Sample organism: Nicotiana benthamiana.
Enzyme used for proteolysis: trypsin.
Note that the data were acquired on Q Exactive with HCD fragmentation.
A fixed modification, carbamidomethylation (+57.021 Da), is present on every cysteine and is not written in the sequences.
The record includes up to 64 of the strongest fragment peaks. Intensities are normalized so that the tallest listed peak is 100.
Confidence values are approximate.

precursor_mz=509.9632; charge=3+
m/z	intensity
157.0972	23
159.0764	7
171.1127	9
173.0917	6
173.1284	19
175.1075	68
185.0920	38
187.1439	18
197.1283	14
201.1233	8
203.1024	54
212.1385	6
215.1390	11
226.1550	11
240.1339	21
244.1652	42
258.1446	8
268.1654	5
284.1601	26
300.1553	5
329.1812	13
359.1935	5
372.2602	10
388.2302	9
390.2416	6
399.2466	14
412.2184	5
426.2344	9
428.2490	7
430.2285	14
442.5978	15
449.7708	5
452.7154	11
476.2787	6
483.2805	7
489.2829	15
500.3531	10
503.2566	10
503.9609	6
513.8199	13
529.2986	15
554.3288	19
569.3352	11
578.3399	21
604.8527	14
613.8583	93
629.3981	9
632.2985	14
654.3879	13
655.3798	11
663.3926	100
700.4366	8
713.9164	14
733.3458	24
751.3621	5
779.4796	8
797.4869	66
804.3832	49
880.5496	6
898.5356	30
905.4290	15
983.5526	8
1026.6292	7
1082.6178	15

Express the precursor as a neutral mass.
By the relation M = (m/z − 1.00728) × 3, M is 1526.868 Da.

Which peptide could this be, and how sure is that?
TTVAEKTPAEKKPK (confident)

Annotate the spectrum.
int. VA = 171.1127, int. TV-CO = 173.1284, a2+ = 175.1075, b2-H2O+ = 185.0920, int. TV = 201.1233, b2+ = 203.1024, y2-H2O+ = 226.1550, int. EK-H2O = 240.1339, y2+ = 244.1652, int. EK = 258.1446, b3-H2O+ = 284.1601, int. VAE = 300.1553, int. AEK = 329.1812, int. EKT = 359.1935, y3+ = 372.2602, y7-H2O++ = 390.2416, y7++ = 399.2466, int. PAEK = 426.2344, int. VAEK = 428.2490, int. AEKT = 430.2285, y12+++ = 442.5978, y8++ = 449.7708, y13+++ = 476.2787, y4+ = 500.3531, precursor-H2O+++ = 503.9609, y9++ = 513.8199, int. PAEKK = 554.3288, y10-H2O++ = 569.3352, y10++ = 578.3399, y11-H2O++ = 604.8527, y11++ = 613.8583, y5+ = 629.3981, y12-H2O++ = 654.3879, y12++ = 663.3926, y6+ = 700.4366, y13++ = 713.9164, y7-H2O+ = 779.4796, y7+ = 797.4869, y8+ = 898.5356, y9+ = 1026.6292